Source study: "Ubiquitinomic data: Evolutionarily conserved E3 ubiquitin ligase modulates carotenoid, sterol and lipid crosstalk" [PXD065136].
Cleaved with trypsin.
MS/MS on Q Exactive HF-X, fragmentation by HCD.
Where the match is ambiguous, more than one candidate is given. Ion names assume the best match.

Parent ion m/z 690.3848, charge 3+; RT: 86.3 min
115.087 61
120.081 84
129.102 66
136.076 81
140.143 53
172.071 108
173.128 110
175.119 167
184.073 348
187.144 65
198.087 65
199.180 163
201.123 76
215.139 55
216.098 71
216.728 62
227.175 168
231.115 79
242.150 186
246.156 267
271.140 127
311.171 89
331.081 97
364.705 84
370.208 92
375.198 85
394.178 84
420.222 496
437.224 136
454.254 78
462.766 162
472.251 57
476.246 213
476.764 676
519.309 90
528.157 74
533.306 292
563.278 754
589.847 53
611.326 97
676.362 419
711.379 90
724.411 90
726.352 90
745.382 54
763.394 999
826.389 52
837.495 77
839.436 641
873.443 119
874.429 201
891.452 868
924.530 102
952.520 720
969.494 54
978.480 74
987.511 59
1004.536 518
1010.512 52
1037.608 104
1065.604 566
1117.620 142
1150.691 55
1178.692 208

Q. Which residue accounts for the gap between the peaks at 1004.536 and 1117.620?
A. Difference 113.084, in line with leucine or isoleucine (L/I) (residue mass 113.084).

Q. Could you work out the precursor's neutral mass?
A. The value is 2068.133 Da, the product of (m/z − 1.00728) and 3.

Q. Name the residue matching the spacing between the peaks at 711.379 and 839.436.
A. The gap is 128.057, which matches glutamine (Q), residue mass 128.059.

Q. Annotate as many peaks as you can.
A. y7 = 763.394, y8 = 891.452, y5 = 563.278, b9 = 952.520, b9²⁺ = 476.764, b8 = 839.436, b10 = 1065.604, y9 = 1004.536, b8²⁺ = 420.222, y6 = 676.362, b10²⁺ = 533.306, y2 = 246.156, y4 = 476.246, b11 = 1178.692, y8-NH3 = 874.429, int. QL = 242.150, int. LL = 227.175, y1 = 175.119, int. LL-CO = 199.180, y10 = 1117.620, y8-H2O²⁺ = 437.224, int. AAQ = 271.140, y8-H2O = 873.443, a10 = 1037.608, a9 = 924.530, b7 = 711.379, y3 = 375.198, a2 = 201.123, int. QS = 216.098, int. QS-H2O = 198.087, y9-NH3 = 987.511, b4 = 472.251, a11 = 1150.691, y7-H2O = 745.382, b11²⁺ = 589.847

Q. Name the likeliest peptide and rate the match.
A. LDSRPAAQLLLQSISTEAR 0.98